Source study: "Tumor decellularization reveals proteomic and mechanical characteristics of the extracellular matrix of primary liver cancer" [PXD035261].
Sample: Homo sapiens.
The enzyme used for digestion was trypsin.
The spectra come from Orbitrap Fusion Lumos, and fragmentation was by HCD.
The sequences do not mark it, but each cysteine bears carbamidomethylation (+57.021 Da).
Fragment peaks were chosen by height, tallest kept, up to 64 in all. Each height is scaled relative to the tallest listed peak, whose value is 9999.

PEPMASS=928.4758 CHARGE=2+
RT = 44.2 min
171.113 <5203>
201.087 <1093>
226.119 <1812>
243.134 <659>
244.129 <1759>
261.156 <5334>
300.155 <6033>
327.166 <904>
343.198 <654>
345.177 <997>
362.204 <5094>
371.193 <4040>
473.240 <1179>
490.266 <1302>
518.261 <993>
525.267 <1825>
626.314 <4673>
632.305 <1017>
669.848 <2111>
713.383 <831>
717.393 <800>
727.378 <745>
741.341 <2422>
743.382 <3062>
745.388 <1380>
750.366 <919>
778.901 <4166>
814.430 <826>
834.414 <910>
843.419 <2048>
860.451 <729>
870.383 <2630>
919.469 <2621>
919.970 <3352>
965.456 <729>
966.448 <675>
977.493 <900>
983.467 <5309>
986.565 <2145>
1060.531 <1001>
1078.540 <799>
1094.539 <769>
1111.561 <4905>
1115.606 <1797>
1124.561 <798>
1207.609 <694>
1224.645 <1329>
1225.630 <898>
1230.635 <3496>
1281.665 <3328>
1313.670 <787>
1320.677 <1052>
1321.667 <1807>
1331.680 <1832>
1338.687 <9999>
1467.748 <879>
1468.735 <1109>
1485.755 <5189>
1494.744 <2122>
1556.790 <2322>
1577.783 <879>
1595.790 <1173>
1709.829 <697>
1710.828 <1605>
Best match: GLEAFGGLKLEDTYTNK (near certain)
Elemental formula: C83H130N20O28
Precursor mass error: +0.4 ppm
Matched intensity: 90%
Cleavages seen: 15 of 16
Source protein: Hydroxymethylglutaryl-CoA synthase, mitochondrial (HMGCS2, P54868)
Protein positions: 334-350
Observed mass: 1854.937 Da
Residues the ladder does not order: G1-L2
Peak labels:
171.113: b2
201.087: EA internal
243.134: LE internal
244.129: y2-NH3
261.156: y2
300.155: b3
343.198: a4
345.177: y3-NH3
362.204: y3
371.193: b4
490.266: a5
518.261: b5
525.267: y4
626.314: y5
632.305: b7
669.848: y12^2
717.393: a8
727.378: b8-H2O
741.341: y6
743.382: y13^2
745.388: b8
778.901: y14^2
834.414: y15-H2O^2
843.419: y15^2
870.383: y7
919.469: parent-H2O^2
919.970: parent-NH3^2
965.456: y8-H2O
966.448: y8-NH3
983.467: y8
986.565: b10
1094.539: y9-NH3
1111.561: y9
1115.606: b11
1207.609: y10-NH3
1224.645: y10
1230.635: b12
1281.665: y11
1313.670: b13-H2O
1320.677: y12-H2O
1321.667: y12-NH3
1331.680: b13
1338.687: y12
1467.748: y13-H2O
1468.735: y13-NH3
1485.755: y13
1494.744: b14
1556.790: y14
1577.783: b15-H2O
1595.790: b15
1709.829: b16